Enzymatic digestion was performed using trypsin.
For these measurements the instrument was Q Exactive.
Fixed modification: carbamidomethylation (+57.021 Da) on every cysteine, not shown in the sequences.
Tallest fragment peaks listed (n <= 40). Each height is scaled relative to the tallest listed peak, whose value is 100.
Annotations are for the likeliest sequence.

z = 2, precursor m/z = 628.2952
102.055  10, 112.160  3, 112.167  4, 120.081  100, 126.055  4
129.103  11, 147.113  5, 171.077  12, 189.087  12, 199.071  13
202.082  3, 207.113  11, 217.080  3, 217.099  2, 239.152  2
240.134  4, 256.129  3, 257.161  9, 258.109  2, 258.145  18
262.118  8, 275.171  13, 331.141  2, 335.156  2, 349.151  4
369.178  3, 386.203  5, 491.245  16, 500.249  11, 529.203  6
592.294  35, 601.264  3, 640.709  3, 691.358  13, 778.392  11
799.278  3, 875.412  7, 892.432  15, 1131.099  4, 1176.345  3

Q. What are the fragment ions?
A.
* 120.081 = imm. F
* 592.294 = y5
* 258.145 = y2-NH3
* 491.245 = y4
* 892.432 = y8
* 199.071 = b2-H2O
* 691.358 = y6
* 275.171 = y2
* 189.087 = a2
* 778.392 = y7
* 129.103 = y1-H2O
* 102.055 = a1
* 257.161 = y2-H2O
* 262.118 = internal FN
* 875.412 = y8-NH3
* 386.203 = y3-H2O
* 147.113 = y1
* 349.151 = internal SFN
* 202.082 = internal NS
* 217.080 = b2
* 331.141 = internal SFN-H2O
* 258.109 = internal EQ

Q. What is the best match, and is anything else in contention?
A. ESFNSVTSEQK
Posterior probability: 99%

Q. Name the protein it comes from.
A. Modulator of DNA gyrase (TPE_2007, S6A4J1, Treponema pedis), residues 123 to 133.